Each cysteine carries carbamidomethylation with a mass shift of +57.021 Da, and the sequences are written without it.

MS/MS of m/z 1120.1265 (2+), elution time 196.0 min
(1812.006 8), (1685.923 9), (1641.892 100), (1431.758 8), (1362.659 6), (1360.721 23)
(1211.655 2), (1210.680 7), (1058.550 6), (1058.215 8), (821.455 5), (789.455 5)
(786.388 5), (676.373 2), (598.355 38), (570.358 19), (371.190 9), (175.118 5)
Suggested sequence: KVAEGLPLAGQTWVLTGTLER (prob. 90%)
Modified residues: none
Intensity explained: 84%
Cleavages seen: 7 of 20
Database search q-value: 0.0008
From protein: DNA ligase (ligA, Q88F25)
Protein positions: 691-711
Organism: Pseudomonas putida
Order taken from the database: K1-E4, G5-L6, P7-L8, G10-V14, T16-E20
Fragment annotation:
- y1, 175.118
- y6, 676.373
- y7, 789.455
- y12, 1360.721
- y13, 1431.758
- y15, 1641.892
- y15++, 821.455
- y17, 1812.006
- b6, 598.355
- a6, 570.358
- AEGL internal, 371.190

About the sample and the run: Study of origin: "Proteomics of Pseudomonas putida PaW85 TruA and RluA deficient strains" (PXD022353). Sample source (organism): Pseudomonas putida KT2440. Sample conditions: strain: PaW85 (KT2440 isogenic); material: whole cells; genotype: wild type; medium: M9 glucose + casamino acids; time: mid-log phase. The digestion used trypsin. Which instrument? LTQ Orbitrap XL.